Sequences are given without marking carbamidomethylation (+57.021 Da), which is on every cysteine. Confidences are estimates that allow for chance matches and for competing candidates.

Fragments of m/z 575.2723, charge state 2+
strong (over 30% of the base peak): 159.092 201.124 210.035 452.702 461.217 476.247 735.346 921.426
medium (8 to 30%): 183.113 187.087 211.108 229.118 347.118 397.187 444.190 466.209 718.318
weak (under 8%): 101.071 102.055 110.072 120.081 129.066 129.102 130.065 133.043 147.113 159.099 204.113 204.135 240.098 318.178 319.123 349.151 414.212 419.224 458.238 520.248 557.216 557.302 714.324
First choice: EVWCVGTNGK
P(correct): 99%
Modified residues: only the fixed ones; Theoretical neutral mass: 1148.5284 Da; Share of listed intensity explained: 78%; Cleavages seen: 7 of 9; Protein: E3 ubiquitin-protein ligase TRIM41 (TRIM41, Q8WV44); Protein's organism: Homo sapiens; Order taken from the database: E1-V2, C4-V5
What each peak is: 102.055: a1; 129.102: y1-H2O; 133.043: imm(C(cam)); 147.113: y1; 159.092: imm(W); 201.124: a2; 204.135: y2; 211.108: b2-H2O; 229.118: b2; 318.178: y3; 319.123: WC-CO internal; 347.118: WC internal; 397.187: b3-H2O; 419.224: y4; 452.702: y8-NH3^2; 458.238: y5-H2O; 461.217: y8^2; 476.247: y5; 557.216: b4-H2O; 557.302: y6-H2O; 718.318: y7-NH3; 735.346: y7; 921.426: y8

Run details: The specimen is from Homo sapiens. Conditions of this sample: strain: U2OS; material: cells; method: Q Exactive HF; fraction: F2. Enzyme: trypsin. Fragmentation | HCD.